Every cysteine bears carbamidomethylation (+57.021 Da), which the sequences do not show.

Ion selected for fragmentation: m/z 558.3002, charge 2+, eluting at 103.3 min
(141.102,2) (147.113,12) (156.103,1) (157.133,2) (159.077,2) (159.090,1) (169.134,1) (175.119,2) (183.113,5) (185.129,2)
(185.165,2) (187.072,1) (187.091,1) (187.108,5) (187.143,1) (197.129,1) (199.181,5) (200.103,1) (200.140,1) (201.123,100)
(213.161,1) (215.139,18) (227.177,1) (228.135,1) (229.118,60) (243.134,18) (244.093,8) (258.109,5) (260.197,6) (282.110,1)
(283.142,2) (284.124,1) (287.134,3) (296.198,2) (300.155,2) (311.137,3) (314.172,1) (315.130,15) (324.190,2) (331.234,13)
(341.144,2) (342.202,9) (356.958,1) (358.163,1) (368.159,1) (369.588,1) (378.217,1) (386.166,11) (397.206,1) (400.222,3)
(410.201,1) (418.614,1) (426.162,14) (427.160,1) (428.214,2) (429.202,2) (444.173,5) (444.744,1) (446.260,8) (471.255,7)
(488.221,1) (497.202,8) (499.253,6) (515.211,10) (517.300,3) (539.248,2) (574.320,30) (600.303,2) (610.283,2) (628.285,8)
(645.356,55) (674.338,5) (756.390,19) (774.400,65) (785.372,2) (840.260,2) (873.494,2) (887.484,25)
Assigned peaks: [(201.123, "a2"), (774.400, "y8"), (229.118, "b2"), (645.356, "y7"), (574.320, "y6"), (887.484, "y9"), (756.390, "y8-18"), (243.134, "int(IE)"), (215.139, "int(IE-28)"), (315.130, "int(AGAD)"), (331.234, "y3"), (147.113, "y1"), (342.202, "b3"), (244.093, "int(GAD)"), (446.260, "y4"), (260.197, "y2"), (199.181, "int(LI-28)"), (258.109, "int(EAG)"), (517.300, "y5"), (785.372, "b8"), (324.190, "b3-18"), (185.129, "int(AI)"), (157.133, "int(AI-28)"), (300.155, "int(DAI)"), (159.077, "int(AD-28)"), (314.172, "int(IEA)"), (187.072, "int(AD)"), (200.103, "int(AGA)"), (227.177, "int(LI)")]
Top hit: DLIEAGADAIK - confident, 99%
Calculated mass: 1114.5870 Da | Share of listed intensity explained: 78% | Residues whose order the peaks leave open: D1-L2

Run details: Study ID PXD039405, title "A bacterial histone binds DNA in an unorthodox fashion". Conditions of this sample: organism: Bdellovibrio bacteriovorus; material: cells; extract: whole cell extract; method: Q Exactive, HCD, 120 min gradient. Protease for the digest: trypsin. The experiment used HCD for fragmentation.